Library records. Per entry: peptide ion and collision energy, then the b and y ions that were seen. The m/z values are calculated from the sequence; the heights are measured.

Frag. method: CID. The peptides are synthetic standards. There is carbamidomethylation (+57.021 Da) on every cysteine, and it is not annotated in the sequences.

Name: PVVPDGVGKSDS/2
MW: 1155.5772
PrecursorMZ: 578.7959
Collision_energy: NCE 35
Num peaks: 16
197.128 200 b2
296.197 280 b3
393.250 10 b4
425.245 20 b9(2+)
431.201 60 y9(2+)
468.761 20 b10(2+)
480.735 160 y10(2+)
493.225 30 y5
508.277 110 b5
526.275 140 b11(2+)
649.315 130 y7
664.366 20 b7
764.342 40 y8
849.483 20 b9
861.395 999 y9
960.463 120 y10

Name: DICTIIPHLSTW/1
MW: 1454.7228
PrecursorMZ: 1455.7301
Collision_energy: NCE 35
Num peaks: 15
490.197 10 b4
506.261 10 y4
603.281 40 b5
643.320 50 y5
716.365 50 b6
740.373 999 y6
853.457 130 y7
950.476 170 b8
966.541 20 y8
1063.560 380 b9
1067.588 20 y9
1150.593 170 b10
1227.619 40 y10
1251.640 130 b11
1340.703 110 y11

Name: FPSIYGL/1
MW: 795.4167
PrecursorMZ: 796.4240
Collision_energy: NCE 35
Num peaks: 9
245.128 60 b2
332.160 180 b3
352.187 140 y3
445.245 430 b4
465.271 100 y4
552.303 50 y5
608.308 999 b5
649.356 260 y6
665.329 500 b6

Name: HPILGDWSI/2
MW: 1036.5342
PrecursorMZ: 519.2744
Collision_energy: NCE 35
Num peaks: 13
219.134 280 y2
235.119 40 b2
348.203 80 b3
405.213 100 y3
410.211 60 b7(2+)
453.727 999 b8(2+)
461.287 90 b4
577.262 50 y5
633.336 110 b6
690.346 80 y6
803.430 30 y7
819.415 589 b7
906.447 759 b8

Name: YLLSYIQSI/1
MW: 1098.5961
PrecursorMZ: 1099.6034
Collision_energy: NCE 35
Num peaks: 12
347.193 55 y3
390.239 82 b3
460.277 82 y4
477.271 164 b4
623.340 164 y5
640.334 821 b5
710.372 150 y6
753.418 999 b6
823.456 274 y7
881.477 985 b7
936.540 14 y8
968.509 944 b8

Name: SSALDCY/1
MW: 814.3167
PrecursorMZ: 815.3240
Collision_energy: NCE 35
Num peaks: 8
246.108 10 b3
342.112 320 y2
359.193 50 b4
457.139 290 y3
474.219 240 b5
570.223 170 y4
634.250 999 b6
641.260 310 y5

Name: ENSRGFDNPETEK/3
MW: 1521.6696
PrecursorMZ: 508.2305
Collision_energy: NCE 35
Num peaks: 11
302.153 761 y5(2+)
359.174 285 y6(2+)
377.203 143 y3
416.688 143 y7(2+)
460.696 48 b8(2+)
487.226 95 b4
603.298 999 y5
640.299 190 y11(2+)
688.789 95 b12(2+)
717.341 333 y6
832.368 238 y7

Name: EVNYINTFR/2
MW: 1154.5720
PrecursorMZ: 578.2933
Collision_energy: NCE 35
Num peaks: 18
175.119 30 y1
229.118 60 b2
322.187 150 y2
325.685 320 y5(2+)
343.161 50 b3
407.216 10 y6(2+)
423.235 230 y3
464.238 180 y7(2+)
506.225 120 b4
513.772 10 y8(2+)
537.278 999 y4
619.309 90 b5
650.362 929 y5
733.352 20 b6
813.425 190 y6
834.399 20 b7
927.468 310 y7
981.468 10 b8

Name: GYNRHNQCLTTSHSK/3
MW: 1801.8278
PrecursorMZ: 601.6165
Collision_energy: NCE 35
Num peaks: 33
221.092 30 b2
234.145 180 y2
246.122 20 b4(2+)
314.651 40 b5(2+)
335.135 10 b3
371.204 420 y3
387.211 20 y7(2+)
435.702 729 b7(2+)
458.236 130 y4
467.227 10 y8(2+)
491.236 140 b4
515.717 679 b8(2+)
531.256 140 y9(2+)
559.283 440 y5
572.259 749 b9(2+)
588.277 430 y10(2+)
622.783 130 b10(2+)
628.295 500 b5
656.807 50 y11(2+)
660.331 999 y6
673.307 100 b11(2+)
716.823 110 b12(2+)
734.857 140 y12(2+)
742.338 190 b6
773.415 539 y7
785.352 529 b13(2+)
791.879 450 y13(2+)
828.868 310 b14(2+)
870.397 80 b7
933.446 390 y8
1030.427 40 b8
1061.504 90 y9
1143.511 20 b9

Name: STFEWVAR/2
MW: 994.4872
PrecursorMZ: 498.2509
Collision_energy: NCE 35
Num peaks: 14
175.119 125 y1
189.087 250 b2
246.156 250 y2
336.155 100 b3
345.224 337 y3
404.211 924 y6(2+)
454.735 75 y7(2+)
465.198 275 b4
531.304 649 y4
651.277 125 b5
660.346 487 y5
750.346 125 b6
807.415 999 y6
821.383 87 b7

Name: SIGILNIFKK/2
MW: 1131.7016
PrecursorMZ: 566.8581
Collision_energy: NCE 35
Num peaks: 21
201.123 100 b2
258.145 150 b3
275.208 30 y2
325.205 30 y5(2+)
371.229 90 b4
381.747 30 y6(2+)
422.276 70 y3
438.289 60 y7(2+)
466.800 999 y8(2+)
484.313 120 b5
493.805 20 b9(2+)
523.342 120 y9(2+)
535.360 100 y4
598.356 20 b6
649.403 290 y5
711.440 30 b7
762.487 549 y6
858.508 30 b8
875.571 60 y7
932.593 539 y8
986.603 40 b9